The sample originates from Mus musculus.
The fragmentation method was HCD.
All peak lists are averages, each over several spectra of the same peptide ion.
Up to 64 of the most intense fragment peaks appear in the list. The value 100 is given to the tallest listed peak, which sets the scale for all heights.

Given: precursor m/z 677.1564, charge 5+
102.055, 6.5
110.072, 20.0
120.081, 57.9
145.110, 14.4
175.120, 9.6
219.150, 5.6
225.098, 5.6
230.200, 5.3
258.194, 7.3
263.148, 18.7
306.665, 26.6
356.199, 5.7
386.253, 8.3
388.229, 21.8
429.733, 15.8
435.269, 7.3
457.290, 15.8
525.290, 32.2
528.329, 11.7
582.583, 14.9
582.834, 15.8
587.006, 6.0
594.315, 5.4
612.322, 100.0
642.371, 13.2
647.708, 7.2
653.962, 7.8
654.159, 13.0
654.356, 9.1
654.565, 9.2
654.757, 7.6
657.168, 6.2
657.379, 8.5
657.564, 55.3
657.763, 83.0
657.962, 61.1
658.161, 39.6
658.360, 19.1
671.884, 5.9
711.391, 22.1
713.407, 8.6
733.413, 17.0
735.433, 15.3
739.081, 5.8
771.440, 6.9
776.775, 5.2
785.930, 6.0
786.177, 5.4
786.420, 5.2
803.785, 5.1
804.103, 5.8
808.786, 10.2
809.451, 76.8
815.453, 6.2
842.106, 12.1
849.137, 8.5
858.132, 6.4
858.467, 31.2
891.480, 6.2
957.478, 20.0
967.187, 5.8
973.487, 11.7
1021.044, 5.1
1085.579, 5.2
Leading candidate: (itraq4)-LQAANAEDIK(itraq4)SGK(itraq4)LS(ph)QELDFVSHNVR
Probability correct: 0.55
Next best: (itraq4)-LQAANAEDIK(itraq4)S(ph)GK(itraq4)LSQELDFVSHNVR (0.40)
Fragment annotation for the first candidate: 612.322 = y5 | 657.763 = parent-H3PO4^5 isotope | 657.962 = parent-H3PO4^5 2nd isotope | 120.081 = imm. F | 657.564 = parent-H3PO4^5 | 658.161 = parent-H3PO4^5 3rd isotope | 525.290 = y4 | 858.467 = y7 | 306.665 = y5++ | 711.391 = y6 | 388.229 = y3 | 957.478 = b8 | 110.072 = imm. H | 263.148 = y4++ | 457.290 = b3 | 429.733 = y7++ | 145.110 = cleaved tag | 642.371 = b5 | 842.106 = b19+++ | 528.329 = b4 | 973.487 = y8 | 175.120 = y1 | 713.407 = b6 | 386.253 = b2 | 258.194 = b1 | 102.055 = imm. E | 587.006 = b13+++ | 671.884 = b10++ | 356.199 = y6++ | 225.098 = int. SH | 594.315 = y5-H2O | 230.200 = a1